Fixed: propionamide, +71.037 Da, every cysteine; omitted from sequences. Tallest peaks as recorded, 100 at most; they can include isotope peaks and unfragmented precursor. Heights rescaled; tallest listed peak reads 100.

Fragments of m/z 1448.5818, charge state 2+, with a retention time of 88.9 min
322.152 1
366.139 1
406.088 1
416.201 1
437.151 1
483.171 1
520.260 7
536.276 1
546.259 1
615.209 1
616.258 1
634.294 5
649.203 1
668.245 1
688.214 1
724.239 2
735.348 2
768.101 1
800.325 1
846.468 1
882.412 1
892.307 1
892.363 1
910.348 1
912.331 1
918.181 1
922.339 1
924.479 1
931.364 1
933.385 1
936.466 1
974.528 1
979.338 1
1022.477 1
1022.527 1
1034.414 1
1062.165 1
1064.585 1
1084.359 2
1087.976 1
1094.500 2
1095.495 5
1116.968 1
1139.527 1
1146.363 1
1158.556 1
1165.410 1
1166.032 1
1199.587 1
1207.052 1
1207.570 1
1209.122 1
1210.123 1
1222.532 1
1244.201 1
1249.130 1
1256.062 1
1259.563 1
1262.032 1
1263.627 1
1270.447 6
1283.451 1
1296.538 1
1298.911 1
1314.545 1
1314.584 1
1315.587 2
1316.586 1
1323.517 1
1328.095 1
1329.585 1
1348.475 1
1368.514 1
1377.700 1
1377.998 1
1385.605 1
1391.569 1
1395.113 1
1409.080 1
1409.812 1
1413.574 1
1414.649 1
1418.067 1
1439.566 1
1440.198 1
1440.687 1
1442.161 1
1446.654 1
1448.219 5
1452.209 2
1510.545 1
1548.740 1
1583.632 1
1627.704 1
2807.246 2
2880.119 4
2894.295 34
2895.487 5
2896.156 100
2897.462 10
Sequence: DGSDYEGWCWPGSAGYPDFTNPTM(ox)R
Estimated probability: 0.90
Molecular formula: C127H170N32O43S2; Matched intensity: 54%; Organism: Homo sapiens; Measured neutral mass: 2895.149 Da; Stretches of unproven order: D1-G7, W8-C9, P11-S13, G15-Y16, P17-D18, P22-T23, M24-R25
Annotation: 322.152 -> y2, 520.260 -> y4, 634.294 -> y5, 649.203 -> b6-H2O, 724.239 -> b7, 735.348 -> y6, 882.412 -> y7, 892.307 -> b8-H2O, 1084.359 -> b9, 1094.500 -> y9, 1270.447 -> b10, 1314.584 -> y11, 1315.587 -> y11 13C, 1316.586 -> y11 13C2, 1385.605 -> y12, 1439.566 -> p-H2O++, 2896.156 -> p

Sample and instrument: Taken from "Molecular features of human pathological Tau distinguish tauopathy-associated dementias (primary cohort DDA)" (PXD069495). Derived from Homo sapiens. Conditions of this sample: material: cerebral cortex; clinical group: chronic traumatic encephalopathy; extract: sarkosyl-insoluble fraction. Protease used: trypsin. Source instrument: timsTOF Pro.